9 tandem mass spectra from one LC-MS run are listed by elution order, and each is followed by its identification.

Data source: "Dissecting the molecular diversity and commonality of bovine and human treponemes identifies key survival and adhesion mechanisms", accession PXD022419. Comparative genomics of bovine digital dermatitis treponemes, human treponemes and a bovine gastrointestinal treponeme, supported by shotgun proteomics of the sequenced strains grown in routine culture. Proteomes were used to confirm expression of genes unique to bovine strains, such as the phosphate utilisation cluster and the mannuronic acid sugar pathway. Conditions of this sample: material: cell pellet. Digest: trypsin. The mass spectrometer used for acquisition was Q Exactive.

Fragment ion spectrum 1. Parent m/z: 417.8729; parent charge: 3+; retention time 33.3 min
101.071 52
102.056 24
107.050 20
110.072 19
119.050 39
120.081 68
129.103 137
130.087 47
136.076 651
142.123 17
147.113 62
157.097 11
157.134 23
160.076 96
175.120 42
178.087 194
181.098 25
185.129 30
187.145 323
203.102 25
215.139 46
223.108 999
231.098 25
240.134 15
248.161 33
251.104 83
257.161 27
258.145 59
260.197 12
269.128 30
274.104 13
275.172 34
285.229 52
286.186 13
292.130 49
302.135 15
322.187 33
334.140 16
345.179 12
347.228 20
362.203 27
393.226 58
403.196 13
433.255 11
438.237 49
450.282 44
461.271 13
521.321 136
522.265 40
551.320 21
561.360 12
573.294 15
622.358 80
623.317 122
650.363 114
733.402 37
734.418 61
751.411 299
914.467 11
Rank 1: SYSYTEAFRK
Match confidence: 0.99
Matched intensity: 60%
Protein match: Tetratricopeptide repeat protein (FUT82_15070, A0A0B7GWD4)
Residues: 479-488
Matched peaks:
223.108  a2
136.076  immonium Y
751.411  y6
129.103  y1-H2O
521.321  y4
650.363  y5
251.104  b2
120.081  immonium F
147.113  y1
130.087  y1-NH3
450.282  y3
733.402  y6-H2O
203.102  TE-CO internal
231.098  TE internal
102.056  immonium E
302.135  TEA internal
286.186  y2-NH3
433.255  y3-NH3
914.467  y7

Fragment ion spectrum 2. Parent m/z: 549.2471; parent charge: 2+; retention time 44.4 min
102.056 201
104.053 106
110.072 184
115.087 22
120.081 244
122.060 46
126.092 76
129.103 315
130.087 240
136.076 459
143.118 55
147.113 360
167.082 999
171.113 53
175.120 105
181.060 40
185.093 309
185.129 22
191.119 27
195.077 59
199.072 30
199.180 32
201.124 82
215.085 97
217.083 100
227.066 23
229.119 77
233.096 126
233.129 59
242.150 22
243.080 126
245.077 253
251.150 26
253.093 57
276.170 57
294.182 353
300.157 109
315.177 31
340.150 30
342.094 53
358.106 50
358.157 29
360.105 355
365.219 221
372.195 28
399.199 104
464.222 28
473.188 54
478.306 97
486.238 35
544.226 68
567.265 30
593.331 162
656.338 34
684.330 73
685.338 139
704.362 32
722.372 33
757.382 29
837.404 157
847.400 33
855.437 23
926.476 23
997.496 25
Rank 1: EMDEDLAFK
Match confidence: 0.99
Matched intensity: 46%
Protein match: Transcription termination/antitermination protein NusA (nusA, A0A0B7GWF1)
Residues: 17-25
Matched peaks:
147.113  y1
360.105  DED internal
294.182  y2
129.103  y1-H2O
120.081  immonium F
130.087  y1-NH3
365.219  y3
102.056  a1
593.331  y5
837.404  y7
233.096  a2
243.080  b2-H2O
300.157  DLA internal
104.053  immonium M
478.306  y4
276.170  y2-H2O
473.188  DEDL internal
342.094  DED-H2O internal
358.106  b3-H2O
722.372  y6
704.362  y6-H2O

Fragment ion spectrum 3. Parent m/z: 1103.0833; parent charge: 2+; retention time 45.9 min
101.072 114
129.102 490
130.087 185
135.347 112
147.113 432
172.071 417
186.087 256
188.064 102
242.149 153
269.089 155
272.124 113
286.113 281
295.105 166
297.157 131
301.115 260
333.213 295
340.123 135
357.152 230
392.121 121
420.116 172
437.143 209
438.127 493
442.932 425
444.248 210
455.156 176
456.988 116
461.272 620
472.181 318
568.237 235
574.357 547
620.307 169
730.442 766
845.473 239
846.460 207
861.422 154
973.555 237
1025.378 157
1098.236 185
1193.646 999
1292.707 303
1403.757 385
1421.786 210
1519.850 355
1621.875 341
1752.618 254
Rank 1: GNNADITVQVGYKDGVIQSVK
Match confidence: 0.99
Matched intensity: 71%
Matched peaks:
1193.646  y11
730.442  y7
461.272  y4
574.357  y5
129.102  y1-H2O
147.113  y1
172.071  b2
1403.757  y13-NH3
1519.850  y14
472.181  b5
1292.707  y12
333.213  y3
286.113  b3
301.115  NAD internal
186.087  NA internal
845.473  y8
973.555  y9
568.237  b6-NH3
357.152  b4
444.248  y4-NH3
130.087  y1-NH3
455.156  b5-NH3
269.089  b3-NH3
242.149  IQ internal
340.123  b4-NH3
101.072  immonium Q
272.124  DGV internal

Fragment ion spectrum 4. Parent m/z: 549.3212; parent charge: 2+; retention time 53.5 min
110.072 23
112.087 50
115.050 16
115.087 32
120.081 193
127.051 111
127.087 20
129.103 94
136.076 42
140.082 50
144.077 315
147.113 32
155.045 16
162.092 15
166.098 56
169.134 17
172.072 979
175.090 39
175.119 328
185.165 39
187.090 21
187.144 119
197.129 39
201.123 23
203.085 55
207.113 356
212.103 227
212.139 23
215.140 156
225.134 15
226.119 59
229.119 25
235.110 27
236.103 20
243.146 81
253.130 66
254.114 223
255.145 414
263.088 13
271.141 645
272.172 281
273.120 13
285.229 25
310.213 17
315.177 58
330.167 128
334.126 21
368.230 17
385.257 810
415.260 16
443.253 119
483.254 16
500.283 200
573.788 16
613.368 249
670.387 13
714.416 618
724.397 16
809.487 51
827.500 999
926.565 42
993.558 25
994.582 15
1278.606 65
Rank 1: NGVLTIDIPR
Match confidence: 0.99
Matched intensity: 79%
Protein match: Hsp20/alpha crystallin family protein (FUT82_15025, A0A0B7GWC2)
Residues: 124-133
Matched peaks:
827.500  y7
172.072  b2
385.257  y3
271.141  b3
714.416  y6
255.145  y2-NH3
175.119  y1
144.077  a2
272.172  y2
613.368  y5
254.114  b3-NH3
500.283  y4
215.140  LT internal
330.167  TID internal
187.144  LT-CO internal
443.253  LTID internal
243.146  a3
253.130  b3-H2O
809.487  y7-H2O
112.087  immonium R-NH3
926.565  y8
197.129  LT-H2O internal
229.119  ID internal
201.123  ID-CO internal
368.230  y3-NH3
483.254  y4-NH3
155.045  b2-NH3

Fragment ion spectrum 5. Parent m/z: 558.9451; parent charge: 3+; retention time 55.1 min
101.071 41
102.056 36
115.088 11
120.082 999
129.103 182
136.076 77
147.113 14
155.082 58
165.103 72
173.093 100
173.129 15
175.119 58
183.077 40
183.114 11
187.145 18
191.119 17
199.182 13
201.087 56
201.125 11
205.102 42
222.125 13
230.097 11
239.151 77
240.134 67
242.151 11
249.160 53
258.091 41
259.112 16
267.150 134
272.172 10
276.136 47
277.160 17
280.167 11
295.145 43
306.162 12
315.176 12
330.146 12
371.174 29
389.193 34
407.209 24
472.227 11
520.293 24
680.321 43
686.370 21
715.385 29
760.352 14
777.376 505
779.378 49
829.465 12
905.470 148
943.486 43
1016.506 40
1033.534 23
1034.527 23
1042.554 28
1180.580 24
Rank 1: EAFFFQKPC(cam)ITMR
Match confidence: 0.99
Matched intensity: 70%
Matched peaks:
120.082  immonium F
777.376  y6
905.470  y7
267.150  FF-CO internal
173.093  a2
175.119  y1
201.087  b2
276.136  FQ internal
680.321  y5
295.145  FF internal
258.091  PC(cam) internal
101.071  immonium Q
183.077  b2-H2O
1016.506  y8-NH3
102.056  a1
389.193  y6^2+
371.174  PC(cam)I internal
407.209  y3
520.293  y4
1033.534  y8
760.352  y6-NH3
306.162  y2
330.146  b3-H2O
230.097  PC(cam)-CO internal
472.227  PC(cam)IT internal

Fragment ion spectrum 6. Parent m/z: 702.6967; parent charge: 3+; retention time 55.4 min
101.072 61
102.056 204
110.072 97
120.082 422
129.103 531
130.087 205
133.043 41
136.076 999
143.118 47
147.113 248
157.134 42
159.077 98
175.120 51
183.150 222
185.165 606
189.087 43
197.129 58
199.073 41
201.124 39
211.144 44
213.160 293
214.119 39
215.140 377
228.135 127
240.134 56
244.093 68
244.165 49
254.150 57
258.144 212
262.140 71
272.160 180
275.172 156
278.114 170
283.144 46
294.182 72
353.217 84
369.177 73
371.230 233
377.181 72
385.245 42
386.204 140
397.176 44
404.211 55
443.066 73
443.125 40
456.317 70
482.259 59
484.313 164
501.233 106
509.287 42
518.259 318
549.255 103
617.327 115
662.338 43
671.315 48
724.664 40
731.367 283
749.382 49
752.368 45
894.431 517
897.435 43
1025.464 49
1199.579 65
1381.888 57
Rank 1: VITGILNADSEVYNVNEQK
Match confidence: 0.99
Matched intensity: 75%
Protein match: Elongation factor G (fusA, A0A0B7GUM4)
Residues: 322-340
Matched peaks:
136.076  immonium Y
185.165  a2
129.103  y1-H2O
894.431  y7
215.140  IT internal
518.259  y4
213.160  b2
731.367  y6
147.113  y1
371.230  b4
258.144  y2-NH3
130.087  y1-NH3
102.056  immonium E
272.160  ITG internal
278.114  YN internal
484.313  b5
275.172  y2
386.204  y3-H2O
228.135  LN internal
617.327  y5
501.233  y4-NH3
159.077  TG internal
353.217  b4-H2O
377.181  VYN internal
456.317  a5
244.093  NE internal
101.072  immonium Q
197.129  IT-H2O internal
254.150  ITG-H2O internal
404.211  y3
385.245  ITGI internal
214.119  NV internal

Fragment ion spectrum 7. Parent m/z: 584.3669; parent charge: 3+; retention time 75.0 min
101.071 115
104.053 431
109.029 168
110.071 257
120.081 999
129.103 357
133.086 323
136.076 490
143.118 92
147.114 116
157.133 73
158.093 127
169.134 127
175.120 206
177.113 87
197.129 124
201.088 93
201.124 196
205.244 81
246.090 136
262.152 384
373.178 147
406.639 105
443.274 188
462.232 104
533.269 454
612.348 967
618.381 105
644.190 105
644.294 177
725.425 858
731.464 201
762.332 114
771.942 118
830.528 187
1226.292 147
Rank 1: RLNIDIPVVILSSIAK
Match confidence: 0.90
Matched intensity: 33%
Protein match: Protein-glutamate methylesterase/protein-glutamine glutaminase (cheB, A0A0B7GRT4)
Residues: 73-88
Matched peaks:
612.348  b5
725.425  b6
129.103  y1-H2O
731.464  y7
201.124  y2-NH3
830.528  y8
147.114  y1
618.381  y6

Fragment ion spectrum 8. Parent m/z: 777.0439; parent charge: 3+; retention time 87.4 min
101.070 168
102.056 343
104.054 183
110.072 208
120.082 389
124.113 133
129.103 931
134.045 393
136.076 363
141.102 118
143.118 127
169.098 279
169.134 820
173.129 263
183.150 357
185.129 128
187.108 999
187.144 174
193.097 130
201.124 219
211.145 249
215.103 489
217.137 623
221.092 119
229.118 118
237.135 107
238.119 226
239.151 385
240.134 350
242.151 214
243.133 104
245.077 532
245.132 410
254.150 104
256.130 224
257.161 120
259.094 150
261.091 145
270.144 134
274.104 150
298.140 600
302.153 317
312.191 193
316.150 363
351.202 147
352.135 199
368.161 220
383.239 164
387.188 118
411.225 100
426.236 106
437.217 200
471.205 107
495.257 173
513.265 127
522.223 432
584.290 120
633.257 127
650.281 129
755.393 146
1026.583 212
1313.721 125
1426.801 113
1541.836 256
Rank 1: LMGYFPITNSLEEALQKMED
Match confidence: 0.90
Matched intensity: 32%
Protein match: Anti-sigma factor antagonist (FUT82_07460, A0A0B7H111)
Residues: 93-112
Matched peaks:
217.137  a2
245.077  y2-H2O
522.223  y4
245.132  b2
134.045  y1
120.082  immonium F
136.076  immonium Y
102.056  immonium E
302.153  b3
368.161  GYF internal
352.135  MGY internal
312.191  PIT internal
104.054  immonium M
101.070  immonium Q
650.281  y5
633.257  y5-NH3
513.265  PITNS internal
426.236  PITN internal

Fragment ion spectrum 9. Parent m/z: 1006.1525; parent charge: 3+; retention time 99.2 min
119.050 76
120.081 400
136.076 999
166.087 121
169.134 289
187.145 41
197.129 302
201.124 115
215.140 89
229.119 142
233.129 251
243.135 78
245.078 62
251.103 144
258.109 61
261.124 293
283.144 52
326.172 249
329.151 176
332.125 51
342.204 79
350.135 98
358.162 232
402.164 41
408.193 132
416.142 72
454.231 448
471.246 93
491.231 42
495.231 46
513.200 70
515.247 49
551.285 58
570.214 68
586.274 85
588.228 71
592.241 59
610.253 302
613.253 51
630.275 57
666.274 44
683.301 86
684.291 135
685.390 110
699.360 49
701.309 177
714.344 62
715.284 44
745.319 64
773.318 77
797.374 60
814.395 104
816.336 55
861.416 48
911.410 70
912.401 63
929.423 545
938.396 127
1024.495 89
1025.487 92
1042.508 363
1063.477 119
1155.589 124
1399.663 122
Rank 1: ITANDDAIDLLEDIIPVEQPYFSDYF
Match confidence: 0.90
Matched intensity: 84%
Matched peaks:
136.076  immonium Y
929.423  b9
454.231  PVEQ internal
120.081  immonium F
1042.508  b10
610.253  PYFSD internal
197.129  b2-H2O
261.124  PY internal
233.129  PY-CO internal
326.172  PVE internal
358.162  LED internal
701.309  b7
329.151  y2
229.119  ID internal
684.291  b7-NH3
408.193  PYF internal
938.396  y7
1155.589  b11
1399.663  b13
166.087  y1
201.124  ID-CO internal
814.395  b8
350.135  FSD internal
471.246  DLLE internal
1025.487  b10-NH3
215.140  b2
1024.495  b10-H2O
683.301  b7-H2O
342.204  IDL internal
243.135  LE internal
773.318  PYFSDY internal
416.142  ANDD internal
513.200  y4-H2O
911.410  b9-H2O
912.401  b9-NH3
714.344  PVEQPY internal
245.078  ED internal
258.109  EQ internal
797.374  b8-NH3
551.285  PVEQP internal
630.275  b6
332.125  FSD-H2O internal
613.253  b6-NH3
515.247  b5
187.145  a2
402.164  TAND internal